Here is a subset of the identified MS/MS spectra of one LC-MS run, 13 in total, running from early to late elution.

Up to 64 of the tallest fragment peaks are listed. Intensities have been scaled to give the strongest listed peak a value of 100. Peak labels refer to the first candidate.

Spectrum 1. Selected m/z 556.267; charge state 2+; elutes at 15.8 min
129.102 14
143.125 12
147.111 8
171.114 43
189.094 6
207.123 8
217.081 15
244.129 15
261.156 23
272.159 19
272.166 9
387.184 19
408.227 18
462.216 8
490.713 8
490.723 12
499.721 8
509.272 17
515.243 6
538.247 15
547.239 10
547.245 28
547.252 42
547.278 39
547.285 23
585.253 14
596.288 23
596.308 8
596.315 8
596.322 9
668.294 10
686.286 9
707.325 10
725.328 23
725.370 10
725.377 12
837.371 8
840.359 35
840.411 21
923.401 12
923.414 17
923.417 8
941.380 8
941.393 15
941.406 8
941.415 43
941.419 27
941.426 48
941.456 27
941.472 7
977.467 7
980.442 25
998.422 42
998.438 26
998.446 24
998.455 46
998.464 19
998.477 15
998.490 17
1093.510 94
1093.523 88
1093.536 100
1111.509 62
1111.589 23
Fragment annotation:
ion	m/z
y1	147.111
y2	261.156
y3	408.227
y4	509.272
y5	596.308
y6	725.328
y7	840.359
y8	941.419
y9	998.446
y9++	499.721
b2	171.114
b3	272.159
b4	387.184
y1-H2O	129.102
y2-NH3	244.129
y6-H2O	707.325
y8-H2O	923.414
y8-H2O++	462.216
y9-H2O	980.442
y9-H2O++	490.723
b6-H2O	585.253
b7-H2O	686.286
parent-H2O++	547.252
parent	1111.509
Hits:
1. LGTDESTFNK	firm, 99%
Measured neutral mass: 1110.519 Da | Order not shown by the fragments: none

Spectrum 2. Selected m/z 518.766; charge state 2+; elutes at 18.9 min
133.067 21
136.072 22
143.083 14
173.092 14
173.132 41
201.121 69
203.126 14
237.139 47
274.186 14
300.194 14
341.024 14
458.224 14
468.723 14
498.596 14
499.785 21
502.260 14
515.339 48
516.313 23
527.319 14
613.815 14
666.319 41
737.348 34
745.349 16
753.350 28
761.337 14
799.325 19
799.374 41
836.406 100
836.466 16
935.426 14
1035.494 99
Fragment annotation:
ion	m/z
y6	666.319
y7	737.348
y8	836.406
b2	201.121
b3	300.194
a2	173.132
Hits:
1. TVVAFGGEEK	good, 90%
Measured neutral mass: 1035.517 Da | Order not shown by the fragments: T1-V2, F5-K10

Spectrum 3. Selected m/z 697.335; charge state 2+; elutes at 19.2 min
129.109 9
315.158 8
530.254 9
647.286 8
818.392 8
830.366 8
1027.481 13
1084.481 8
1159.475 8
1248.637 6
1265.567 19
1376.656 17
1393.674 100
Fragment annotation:
ion	m/z
y4	530.254
y11	1265.567
b3	315.158
b9	1027.481
b10	1084.481
Hits:
1. KGESYGELYGYK	good, 90%
Measured neutral mass: 1392.655 Da | Order not shown by the fragments: G2-E3, S4-L8, Y11-K12

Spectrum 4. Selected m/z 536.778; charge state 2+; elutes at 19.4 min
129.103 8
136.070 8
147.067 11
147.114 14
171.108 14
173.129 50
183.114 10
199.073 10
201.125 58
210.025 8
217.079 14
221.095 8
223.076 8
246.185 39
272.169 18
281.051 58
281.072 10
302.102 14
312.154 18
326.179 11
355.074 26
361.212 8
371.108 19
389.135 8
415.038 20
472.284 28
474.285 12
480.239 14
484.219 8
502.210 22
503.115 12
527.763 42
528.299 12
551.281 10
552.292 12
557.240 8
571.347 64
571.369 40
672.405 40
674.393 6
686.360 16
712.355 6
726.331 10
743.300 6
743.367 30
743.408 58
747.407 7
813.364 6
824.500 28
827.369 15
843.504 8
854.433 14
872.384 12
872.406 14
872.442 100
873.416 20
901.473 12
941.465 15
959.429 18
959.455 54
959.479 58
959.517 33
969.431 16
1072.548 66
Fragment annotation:
ion	m/z
y1	147.114
y2	246.185
y3	361.212
y4	474.285
y5	571.347
y6	686.360
y7	743.408
y8	872.442
y9	959.479
y9++	480.239
b2	201.125
b5	502.210
b7	712.355
b8	827.369
y1-H2O	129.103
y8-H2O	854.433
y9-H2O	941.465
b2-H2O	183.114
b3-H2O	312.154
b5-H2O	484.219
a2	173.129
parent-H2O++	527.763
parent	1072.548
int(SE-H2O)	199.073
int(SE)	217.079
int(EGD)	302.102
int(SEGD)	389.135
Hits:
1. LSEGDPIDVK	firm, 99%
Measured neutral mass: 1071.541 Da | Order not shown by the fragments: none

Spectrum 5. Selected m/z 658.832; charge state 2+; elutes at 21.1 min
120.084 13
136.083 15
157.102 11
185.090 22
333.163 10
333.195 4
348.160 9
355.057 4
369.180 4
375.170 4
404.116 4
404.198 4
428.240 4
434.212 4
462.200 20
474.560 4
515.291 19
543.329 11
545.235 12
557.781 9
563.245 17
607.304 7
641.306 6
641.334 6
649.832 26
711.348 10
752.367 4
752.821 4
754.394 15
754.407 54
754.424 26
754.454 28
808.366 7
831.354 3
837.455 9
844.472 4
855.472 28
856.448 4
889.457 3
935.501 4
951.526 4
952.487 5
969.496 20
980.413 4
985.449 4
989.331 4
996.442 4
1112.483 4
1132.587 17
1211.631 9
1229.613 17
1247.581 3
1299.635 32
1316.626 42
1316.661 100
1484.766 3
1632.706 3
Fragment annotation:
ion	m/z
y3	333.195
y5	543.329
y7	754.424
y8	855.472
y8++	428.240
y9	969.496
y10	1132.587
y11	1229.613
b2	185.090
b3	348.160
b4	462.200
b5	563.245
y8-H2O	837.455
y9-H2O	951.526
y9-NH3	952.487
y10-H2O++	557.781
y11-H2O	1211.631
b5-H2O	545.235
a2	157.102
a4	434.212
parent-H2O++	649.832
parent	1316.661
int(PYN)	375.170
Hits:
1. SPYNTPNPLSAR	firm, 99%
Measured neutral mass: 1315.649 Da | Order not shown by the fragments: P6-N7, P8-L9, S10-R12

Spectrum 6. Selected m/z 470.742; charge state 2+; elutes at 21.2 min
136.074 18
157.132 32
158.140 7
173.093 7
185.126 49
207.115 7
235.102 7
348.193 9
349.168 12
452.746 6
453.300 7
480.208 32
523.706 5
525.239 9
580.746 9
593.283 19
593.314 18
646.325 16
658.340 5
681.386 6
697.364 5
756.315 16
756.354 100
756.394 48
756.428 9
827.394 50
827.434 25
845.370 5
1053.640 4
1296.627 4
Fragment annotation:
ion	m/z
y3	349.168
y4	480.208
y5	593.283
y6	756.354
y7	827.394
b2	185.126
b3	348.193
a2	157.132
int(AY-CO)	207.115
int(AY)	235.102
imm(Y)	136.074
Hits:
1. IAYLMSDK	firm, 99%
Measured neutral mass: 939.469 Da | Order not shown by the fragments: S6-K8

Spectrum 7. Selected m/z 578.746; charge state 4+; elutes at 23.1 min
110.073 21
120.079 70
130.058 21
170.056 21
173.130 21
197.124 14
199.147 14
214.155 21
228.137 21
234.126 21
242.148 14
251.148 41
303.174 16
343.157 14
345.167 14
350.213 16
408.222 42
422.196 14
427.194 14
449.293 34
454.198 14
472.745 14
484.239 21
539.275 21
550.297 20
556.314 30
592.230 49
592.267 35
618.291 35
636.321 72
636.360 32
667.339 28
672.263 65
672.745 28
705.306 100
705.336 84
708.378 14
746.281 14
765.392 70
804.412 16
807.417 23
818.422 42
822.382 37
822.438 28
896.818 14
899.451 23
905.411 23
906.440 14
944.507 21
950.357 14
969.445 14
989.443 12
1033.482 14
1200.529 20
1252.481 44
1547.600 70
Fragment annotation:
ion	m/z
y3	408.222
y5	636.321
y6	765.392
y7	822.382
y8	969.445
y10	1200.529
b2	251.148
b10++	592.230
b11++	672.263
b13	1547.600
y7-H2O	804.412
y10-NH3++	592.267
int(DIN)	343.157
imm(H)	110.073
imm(F)	120.079
Hits:
1. IHGPSYC[+57.0215]HC[+57.0215]AC[+57.0215]FGEDINFK	good, 90%
Measured neutral mass: 2310.955 Da | Order not shown by the fragments: I1-H2, G3-C9, D15-I16, N17-K19

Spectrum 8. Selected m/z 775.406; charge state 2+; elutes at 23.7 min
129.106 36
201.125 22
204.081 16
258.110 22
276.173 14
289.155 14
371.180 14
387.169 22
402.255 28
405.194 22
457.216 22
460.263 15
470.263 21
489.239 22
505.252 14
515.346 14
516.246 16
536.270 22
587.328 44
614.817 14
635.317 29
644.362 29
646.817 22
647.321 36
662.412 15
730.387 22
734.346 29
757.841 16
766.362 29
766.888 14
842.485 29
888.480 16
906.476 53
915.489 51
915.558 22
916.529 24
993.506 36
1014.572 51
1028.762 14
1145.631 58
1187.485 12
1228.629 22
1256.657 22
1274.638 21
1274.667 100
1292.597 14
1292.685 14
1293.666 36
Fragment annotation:
ion	m/z
y5	587.328
y6	644.362
y9	915.489
y10	1014.572
y11	1145.631
y12	1274.667
b2	276.173
b4	536.270
b5	635.317
b8	906.476
y12-H2O	1256.657
b8-H2O	888.480
parent-NH3++	766.888
Hits:
1. FKEMVGTIGPETIK	good, 90%
Measured neutral mass: 1548.797 Da | Order not shown by the fragments: F1-K2, G6-I8, P10-K14

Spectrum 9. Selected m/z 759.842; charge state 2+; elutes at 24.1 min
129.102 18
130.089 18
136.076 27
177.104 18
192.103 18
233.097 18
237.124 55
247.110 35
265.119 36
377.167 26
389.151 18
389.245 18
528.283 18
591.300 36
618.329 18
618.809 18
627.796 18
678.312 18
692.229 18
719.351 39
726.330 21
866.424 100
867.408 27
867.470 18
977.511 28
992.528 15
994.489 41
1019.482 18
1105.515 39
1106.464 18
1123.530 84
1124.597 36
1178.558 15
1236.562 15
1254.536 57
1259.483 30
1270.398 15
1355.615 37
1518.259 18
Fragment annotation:
ion	m/z
y3	389.245
y5	591.300
y6	719.351
y7	866.424
y8	994.489
y9	1123.530
y10++	627.796
y11	1355.615
y11++	678.312
b2	265.119
b10	1259.483
y1-H2O	129.102
y1-NH3	130.089
y9-H2O	1105.515
y10-H2O	1236.562
b2-H2O	247.110
a2	237.124
int(TM)	233.097
int(MEQ)	389.151
imm(Y)	136.076
Hits:
1. YTMEQFQSDELK	firm, 99%
Measured neutral mass: 1517.669 Da | Order not shown by the fragments: S8-D9, L11-K12

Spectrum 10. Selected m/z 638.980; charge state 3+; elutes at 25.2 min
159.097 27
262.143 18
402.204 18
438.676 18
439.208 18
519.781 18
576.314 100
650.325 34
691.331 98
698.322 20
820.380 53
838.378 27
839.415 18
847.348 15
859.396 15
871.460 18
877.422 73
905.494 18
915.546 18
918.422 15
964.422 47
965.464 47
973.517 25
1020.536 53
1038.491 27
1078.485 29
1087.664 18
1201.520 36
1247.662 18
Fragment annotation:
ion	m/z
y2	262.143
y5	576.314
y6	691.331
y7	877.422
y7++	439.208
y8	964.422
b6	650.325
b8	838.378
b10	1038.491
b10++	519.781
y7-H2O	859.396
b8-H2O	820.380
b10-H2O	1020.536
Hits:
1. VHEQGVTSLSWDSLNSR	good, 90%
Measured neutral mass: 1913.918 Da | Order not shown by the fragments: V1-V6, T7-S8, S13-N15, S16-R17

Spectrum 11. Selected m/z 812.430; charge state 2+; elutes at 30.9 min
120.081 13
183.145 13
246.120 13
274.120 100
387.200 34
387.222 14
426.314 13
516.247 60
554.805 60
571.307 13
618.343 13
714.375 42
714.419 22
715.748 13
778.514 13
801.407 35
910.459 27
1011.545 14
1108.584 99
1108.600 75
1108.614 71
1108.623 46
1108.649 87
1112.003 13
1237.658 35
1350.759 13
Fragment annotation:
ion	m/z
y6	714.375
y7	801.407
y9	1011.545
y10	1108.600
y10++	554.805
y11	1237.658
b2	274.120
b3	387.200
b4	516.247
b8	910.459
a2	246.120
imm(F)	120.081
Hits:
1. C[+57.0215]ILEPPLSPPPEFK	good, 90%
Measured neutral mass: 1622.845 Da | Order not shown by the fragments: C1-I2, P6-L7, P9-K14

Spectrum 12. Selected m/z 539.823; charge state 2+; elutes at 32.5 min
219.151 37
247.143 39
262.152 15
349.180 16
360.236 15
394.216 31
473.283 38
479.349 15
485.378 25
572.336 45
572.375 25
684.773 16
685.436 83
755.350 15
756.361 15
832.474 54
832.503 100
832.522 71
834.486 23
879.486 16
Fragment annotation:
ion	m/z
y4	473.283
y6	685.436
y7	832.503
b2	247.143
b3	394.216
a2	219.151
Hits:
1. FVFLVGQIR	firm, 99%
Measured neutral mass: 1077.631 Da | Order not shown by the fragments: F1-V2, L4-V5, G6-R9

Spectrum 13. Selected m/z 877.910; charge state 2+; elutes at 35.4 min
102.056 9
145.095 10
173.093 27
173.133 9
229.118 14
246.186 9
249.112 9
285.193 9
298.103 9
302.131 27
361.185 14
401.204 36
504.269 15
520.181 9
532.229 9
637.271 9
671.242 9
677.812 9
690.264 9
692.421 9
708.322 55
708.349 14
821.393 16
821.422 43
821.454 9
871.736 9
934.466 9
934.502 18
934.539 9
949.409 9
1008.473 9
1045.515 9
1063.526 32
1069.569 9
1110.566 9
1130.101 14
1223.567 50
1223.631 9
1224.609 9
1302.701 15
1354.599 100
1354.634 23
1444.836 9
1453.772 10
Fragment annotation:
ion	m/z
y3	361.185
y5	637.271
y6	708.322
y7	821.422
y8	934.502
y9	1063.526
y10	1223.567
y11	1354.599
y11++	677.812
b2	173.093
b3	302.131
b4	401.204
b5	532.229
y9-H2O	1045.515
a2	145.095
int(EV)	229.118
int(EVMC[+57.0215])	520.181
imm(E)	102.056
Hits:
1. TAEVMC[+57.0215]EILAFEADR	firm, 99%
Measured neutral mass: 1753.805 Da | Order not shown by the fragments: T1-A2, F11-E12, A13-R15

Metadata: Sample organism: Opisthorchis viverrini. Experimental condition: material: 120k extracellular vesicles from adult worm excretory/secretory products; medium: RPMI 1640 with 1% glucose; extract: intravesicular cargo proteins (sonication release); fraction: gel slice 3. Enzyme: trypsin. MS/MS acquired on TripleTOF 6600.